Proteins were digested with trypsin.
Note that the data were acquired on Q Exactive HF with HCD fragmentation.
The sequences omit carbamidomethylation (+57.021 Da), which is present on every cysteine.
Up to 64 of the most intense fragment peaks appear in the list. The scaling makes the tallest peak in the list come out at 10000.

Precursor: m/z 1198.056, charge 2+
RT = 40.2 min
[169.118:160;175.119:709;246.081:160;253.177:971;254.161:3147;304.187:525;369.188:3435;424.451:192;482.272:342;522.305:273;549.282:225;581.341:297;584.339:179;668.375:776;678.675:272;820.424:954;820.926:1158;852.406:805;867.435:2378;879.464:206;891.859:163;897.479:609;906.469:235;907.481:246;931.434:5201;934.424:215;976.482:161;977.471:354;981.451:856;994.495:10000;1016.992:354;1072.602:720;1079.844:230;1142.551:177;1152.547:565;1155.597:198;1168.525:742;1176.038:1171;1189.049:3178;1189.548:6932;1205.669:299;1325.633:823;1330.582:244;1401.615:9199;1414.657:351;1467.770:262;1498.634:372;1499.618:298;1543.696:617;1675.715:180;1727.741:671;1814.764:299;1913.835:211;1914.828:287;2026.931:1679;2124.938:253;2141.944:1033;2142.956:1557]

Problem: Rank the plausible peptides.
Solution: RPDIVSPGGN[+0.9840]AYGEEMTATCLR
Assignment confidence: very high

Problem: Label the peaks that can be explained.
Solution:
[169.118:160 unassigned;175.119:709 y1;246.081:160 unassigned;253.177:971 unassigned;254.161:3147 b2;304.187:525 unassigned;369.188:3435 b3;424.451:192 unassigned;482.272:342 b4;522.305:273 unassigned;549.282:225 y4;581.341:297 b5;584.339:179 unassigned;668.375:776 b6;678.675:272 unassigned;820.424:954 unassigned;820.926:1158 unassigned;852.406:805 y7;867.435:2378 unassigned;879.464:206 b9;891.859:163 unassigned;897.479:609 unassigned;906.469:235 unassigned;907.481:246 unassigned;931.434:5201 unassigned;934.424:215 unassigned;976.482:161 b10-H2O;977.471:354 b10-NH3;981.451:856 y8;994.495:10000 b10;1016.992:354 unassigned;1072.602:720 unassigned;1079.844:230 unassigned;1142.551:177 unassigned;1152.547:565 unassigned;1155.597:198 unassigned;1168.525:742 unassigned;1176.038:1171 unassigned;1189.049:3178 prec-H2O++;1189.548:6932 prec-NH3++;1205.669:299 unassigned;1325.633:823 unassigned;1330.582:244 y11;1401.615:9199 y12;1414.657:351 b14;1467.770:262 unassigned;1498.634:372 y13-H2O;1499.618:298 y13-NH3;1543.696:617 b15;1675.715:180 unassigned;1727.741:671 y16;1814.764:299 y17;1913.835:211 y18;1914.828:287 y18 iso1;2026.931:1679 y19;2124.938:253 y20-NH3;2141.944:1033 y20;2142.956:1557 y20 iso1]

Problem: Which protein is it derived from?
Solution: Allophycocyanin alpha chain (apcA, Q01951), residues 62 to 83.

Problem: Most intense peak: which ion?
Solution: The identity of the m/z 994.495 peak is b10: the first 10 residues (RPDIVSPGGN), charge 1+.